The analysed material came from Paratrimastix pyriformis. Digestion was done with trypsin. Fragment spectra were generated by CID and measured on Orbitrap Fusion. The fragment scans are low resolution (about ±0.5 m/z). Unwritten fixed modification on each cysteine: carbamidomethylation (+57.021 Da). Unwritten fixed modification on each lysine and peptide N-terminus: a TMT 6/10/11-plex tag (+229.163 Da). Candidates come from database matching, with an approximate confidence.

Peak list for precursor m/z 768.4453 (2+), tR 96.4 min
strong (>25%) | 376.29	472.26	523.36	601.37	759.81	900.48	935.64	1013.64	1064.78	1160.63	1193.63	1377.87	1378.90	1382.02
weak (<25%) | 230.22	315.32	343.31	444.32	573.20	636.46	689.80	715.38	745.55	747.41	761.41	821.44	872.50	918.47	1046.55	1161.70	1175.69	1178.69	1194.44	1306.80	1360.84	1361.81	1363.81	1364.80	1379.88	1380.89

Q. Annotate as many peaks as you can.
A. 376.29 y1; 523.36 y2; 636.46 y3; 821.44 y5; 935.64 y6; 1064.78 y7; 1193.63 y8; 343.31 b1; 472.26 b2; 601.37 b3; 715.38 b4; 900.48 b6; 1013.64 b7; 1160.63 b8; 747.41 y4-NH3; 918.47 y6-NH3; 1046.55 y7-H2O; 1175.69 y8-H2O; 315.32 a1; 444.32 a2; 872.50 a6; 759.81 precursor-H2O++; 1161.70 b8 13C; 1194.44 y8 13C

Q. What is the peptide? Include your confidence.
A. LEENGQLFK
Assignment confidence: secure, 99%
Not ruled out: n/a

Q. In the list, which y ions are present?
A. y1, y2, y3, y5, y6, y7 and y8.

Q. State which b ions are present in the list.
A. b1, b2, b3, b4, b6, b7 and b8.

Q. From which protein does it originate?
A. V-type proton ATPase subunit G (PAPYR_2501, A0ABQ8URV0), residues 82 to 90.